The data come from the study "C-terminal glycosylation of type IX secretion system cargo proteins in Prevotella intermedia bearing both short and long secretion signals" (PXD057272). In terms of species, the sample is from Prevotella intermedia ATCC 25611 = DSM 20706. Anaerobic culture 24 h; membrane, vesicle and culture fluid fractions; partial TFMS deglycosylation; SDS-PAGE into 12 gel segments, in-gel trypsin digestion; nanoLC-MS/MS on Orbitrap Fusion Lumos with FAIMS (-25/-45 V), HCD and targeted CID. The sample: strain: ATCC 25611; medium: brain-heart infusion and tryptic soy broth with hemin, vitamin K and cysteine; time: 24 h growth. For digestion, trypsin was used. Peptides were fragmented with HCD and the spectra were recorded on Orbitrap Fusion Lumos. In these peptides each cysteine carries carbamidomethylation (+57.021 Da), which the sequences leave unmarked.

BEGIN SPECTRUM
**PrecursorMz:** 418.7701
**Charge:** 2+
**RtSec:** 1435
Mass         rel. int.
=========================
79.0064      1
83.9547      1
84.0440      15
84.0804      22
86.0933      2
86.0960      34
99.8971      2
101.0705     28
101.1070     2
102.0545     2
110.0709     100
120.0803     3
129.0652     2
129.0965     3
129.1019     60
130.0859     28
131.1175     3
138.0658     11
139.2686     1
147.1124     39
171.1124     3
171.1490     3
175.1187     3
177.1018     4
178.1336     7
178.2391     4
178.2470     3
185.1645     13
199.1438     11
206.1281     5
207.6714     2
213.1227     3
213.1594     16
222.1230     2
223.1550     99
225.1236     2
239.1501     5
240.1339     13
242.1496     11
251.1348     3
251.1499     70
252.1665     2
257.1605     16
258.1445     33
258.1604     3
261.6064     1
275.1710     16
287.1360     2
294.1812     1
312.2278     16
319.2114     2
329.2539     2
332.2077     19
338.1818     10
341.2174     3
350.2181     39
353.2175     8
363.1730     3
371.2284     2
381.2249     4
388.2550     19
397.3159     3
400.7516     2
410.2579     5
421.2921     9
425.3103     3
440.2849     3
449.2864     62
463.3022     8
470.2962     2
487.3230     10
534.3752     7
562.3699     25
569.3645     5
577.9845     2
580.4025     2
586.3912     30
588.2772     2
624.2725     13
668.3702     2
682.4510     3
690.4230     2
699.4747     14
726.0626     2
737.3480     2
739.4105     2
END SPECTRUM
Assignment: HIVVLQK (99%)
PTMs: none
Backbone bonds with an ion: 6 of 6
Peak assignments: 147.1124 (y1) | 275.1710 (y2) | 388.2550 (y3) | 487.3230 (y4) | 586.3912 (y5) | 699.4747 (y6) | 251.1499 (b2) | 350.2181 (b3) | 449.2864 (b4) | 562.3699 (b5) | 690.4230 (b6) | 129.1019 (y1-H2O) | 130.0859 (y1-NH3) | 257.1605 (y2-H2O) | 258.1445 (y2-NH3) | 371.2284 (y3-NH3) | 470.2962 (y4-NH3) | 569.3645 (y5-NH3) | 682.4510 (y6-NH3) | 332.2077 (b3-H2O) | 223.1550 (a2) | 421.2921 (a4) | 534.3752 (a5) | 410.2579 (precursor-NH3++) | 171.1490 (int. VV-CO) | 185.1645 (int. IV-CO) | 199.1438 (int. VV) | 213.1594 (int. IV) | 242.1496 (int. LQ) | 312.2278 (int. IVV) | 341.2174 (int. VLQ) | 425.3103 (int. IVVL) | 440.2849 (int. VVLQ) | 84.0440 (immonium Q-NH3) | 84.0804 (immonium K-NH3) | 86.0960 (immonium L/I) | 101.0705 (immonium Q) | 101.1070 (immonium K) | 110.0709 (immonium H)